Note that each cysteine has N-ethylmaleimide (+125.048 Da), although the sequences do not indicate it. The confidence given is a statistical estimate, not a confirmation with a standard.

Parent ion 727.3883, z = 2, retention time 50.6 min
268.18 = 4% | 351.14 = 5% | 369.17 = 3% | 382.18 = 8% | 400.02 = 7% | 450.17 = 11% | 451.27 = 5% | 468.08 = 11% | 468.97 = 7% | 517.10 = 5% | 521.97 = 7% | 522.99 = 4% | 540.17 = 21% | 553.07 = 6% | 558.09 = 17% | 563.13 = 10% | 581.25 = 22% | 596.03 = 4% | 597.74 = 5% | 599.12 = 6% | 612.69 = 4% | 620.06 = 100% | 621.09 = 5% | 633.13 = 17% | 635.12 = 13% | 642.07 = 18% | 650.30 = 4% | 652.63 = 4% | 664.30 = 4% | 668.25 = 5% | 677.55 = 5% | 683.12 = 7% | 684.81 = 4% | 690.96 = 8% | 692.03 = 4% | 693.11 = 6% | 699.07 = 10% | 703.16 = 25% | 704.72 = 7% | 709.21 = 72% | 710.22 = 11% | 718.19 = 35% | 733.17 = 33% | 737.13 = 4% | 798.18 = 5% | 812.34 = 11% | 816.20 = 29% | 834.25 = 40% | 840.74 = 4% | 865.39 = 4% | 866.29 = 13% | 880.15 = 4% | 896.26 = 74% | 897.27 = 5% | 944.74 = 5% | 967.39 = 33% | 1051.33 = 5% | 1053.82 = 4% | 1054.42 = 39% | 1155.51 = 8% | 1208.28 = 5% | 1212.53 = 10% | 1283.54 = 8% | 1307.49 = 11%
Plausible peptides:
#1 VAAGTSAYLPNYVK | 0.99
Mods: none | Molecular formula: C67H104N16O20 | Precursor error: +0.5 ppm | Cleavages seen: 10 of 13 | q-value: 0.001 | Observed mass: 1452.762 Da | Termini: one end was not made by the enzyme
Interpreted peaks:
268.18 = 4% unknown | 351.14 = 5% unknown | 369.17 = 3% unknown | 382.18 = 8% b5-H2O | 400.02 = 7% b5 | 450.17 = 11% unknown | 451.27 = 5% unknown | 468.08 = 11% unknown | 468.97 = 7% unknown | 517.10 = 5% unknown | 521.97 = 7% unknown | 522.99 = 4% unknown | 540.17 = 21% b7-H2O | 553.07 = 6% unknown | 558.09 = 17% b7 | 563.13 = 10% unknown | 581.25 = 22% unknown | 596.03 = 4% unknown | 597.74 = 5% unknown | 599.12 = 6% unknown | 612.69 = 4% unknown | 620.06 = 100% y5 | 621.09 = 5% y5 isotope | 633.13 = 17% y12-H2O++ | 635.12 = 13% unknown | 642.07 = 18% y12++ | 650.30 = 4% unknown | 652.63 = 4% unknown | 664.30 = 4% unknown | 668.25 = 5% unknown | 677.55 = 5% unknown | 683.12 = 7% unknown | 684.81 = 4% unknown | 690.96 = 8% unknown | 692.03 = 4% unknown | 693.11 = 6% unknown | 699.07 = 10% unknown | 703.16 = 25% b8-H2O | 704.72 = 7% unknown | 709.21 = 72% unknown | 710.22 = 11% unknown | 718.19 = 35% prec-H2O++ | 733.17 = 33% y6 | 737.13 = 4% unknown | 798.18 = 5% unknown | 812.34 = 11% unknown | 816.20 = 29% b9-H2O | 834.25 = 40% b9 | 840.74 = 4% unknown | 865.39 = 4% unknown | 866.29 = 13% unknown | 880.15 = 4% unknown | 896.26 = 74% y7 | 897.27 = 5% y7 isotope | 944.74 = 5% unknown | 967.39 = 33% y8 | 1051.33 = 5% unknown | 1053.82 = 4% unknown | 1054.42 = 39% y9 | 1155.51 = 8% y10 | 1208.28 = 5% b12 | 1212.53 = 10% y11 | 1283.54 = 8% y12 | 1307.49 = 11% b13

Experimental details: The digesting enzyme was trypsin. Spectra were acquired by CID fragmentation; the instrument was Orbitrap Fusion Lumos. Fragment tolerance: 0.5 m/z.